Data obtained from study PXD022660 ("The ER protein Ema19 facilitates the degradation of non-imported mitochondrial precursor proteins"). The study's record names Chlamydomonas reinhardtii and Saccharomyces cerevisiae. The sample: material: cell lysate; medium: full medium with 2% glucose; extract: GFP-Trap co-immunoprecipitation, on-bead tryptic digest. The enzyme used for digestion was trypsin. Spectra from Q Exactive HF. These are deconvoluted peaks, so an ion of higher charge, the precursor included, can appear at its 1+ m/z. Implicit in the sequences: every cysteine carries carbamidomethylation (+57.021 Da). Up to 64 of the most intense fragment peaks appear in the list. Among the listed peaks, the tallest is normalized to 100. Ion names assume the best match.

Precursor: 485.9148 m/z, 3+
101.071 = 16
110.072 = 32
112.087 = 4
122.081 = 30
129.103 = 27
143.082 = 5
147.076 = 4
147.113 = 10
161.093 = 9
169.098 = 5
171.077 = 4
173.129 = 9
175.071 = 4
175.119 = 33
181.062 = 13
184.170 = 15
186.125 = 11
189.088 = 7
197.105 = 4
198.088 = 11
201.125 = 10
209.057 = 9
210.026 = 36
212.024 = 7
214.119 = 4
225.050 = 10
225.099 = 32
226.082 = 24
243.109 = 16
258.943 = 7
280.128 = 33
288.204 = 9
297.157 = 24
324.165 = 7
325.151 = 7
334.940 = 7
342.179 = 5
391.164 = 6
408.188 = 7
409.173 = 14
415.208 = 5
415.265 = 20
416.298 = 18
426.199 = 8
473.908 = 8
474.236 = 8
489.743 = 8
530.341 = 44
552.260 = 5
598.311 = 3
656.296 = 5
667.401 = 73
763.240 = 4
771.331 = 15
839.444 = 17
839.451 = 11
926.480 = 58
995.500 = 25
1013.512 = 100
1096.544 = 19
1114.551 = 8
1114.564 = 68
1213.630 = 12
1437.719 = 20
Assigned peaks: {"175.119": "y1+ +R", "288.204": "y2+ +L", "416.298": "y3+ +K", "530.341": "y4+ +N", "667.401": "y5+ +H", "839.451": "y7+ +GD", "926.480": "y8+ +S", "1013.512": "y9+ +S", "1114.564": "y10+ +T", "1213.630": "y11+ +V", "243.109": "b2+ +QN", "342.179": "b3+ +V", "995.500": "y9-H2O+", "1096.544": "y10-H2O+", "598.311": "y11-H2O++", "225.099": "b2-H2O+", "226.082": "b2-NH3+", "324.165": "b3-H2O+", "325.151": "b3-NH3+", "426.199": "b4-NH3+", "656.296": "b7-H2O+", "771.331": "b8-H2O+", "101.071": "a1+", "147.076": "internal SS-CO", "161.093": "internal TS-CO", "171.077": "internal TS-H2O", "173.129": "internal VT-CO", "175.071": "internal SS", "186.125": "internal NV-CO", "189.088": "internal TS", "201.125": "internal VT", "214.119": "internal NV", "110.072": "immonium H", "112.087": "immonium R-NH3"}
Candidates:
* QNVTSSGDHNKLR	near certain
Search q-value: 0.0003 | From protein: Nucleoporin NUP188 (NUP188, P52593) | Protein positions: 60-72 | Species: Saccharomyces cerevisiae | Residues whose order the peaks leave open: Q1-N2, G7-D8